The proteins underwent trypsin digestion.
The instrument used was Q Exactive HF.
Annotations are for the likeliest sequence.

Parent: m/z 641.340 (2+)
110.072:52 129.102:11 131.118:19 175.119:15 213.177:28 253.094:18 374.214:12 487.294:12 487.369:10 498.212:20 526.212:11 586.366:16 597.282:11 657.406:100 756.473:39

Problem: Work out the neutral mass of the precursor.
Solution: 1280.665 Da, which is the difference m/z − 1.00728 multiplied by 2.

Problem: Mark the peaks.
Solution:
mz,ion
175.119,y1 +R
374.214,y4 +AAG
487.294,y5 +I
586.366,y6 +V
657.406,y7 +A
756.473,y8 +V
526.212,b4
498.212,a4
253.094,int DH
110.072,immonium H

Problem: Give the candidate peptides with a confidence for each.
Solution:
1. LC(cam)DHVAVIAAGR	99%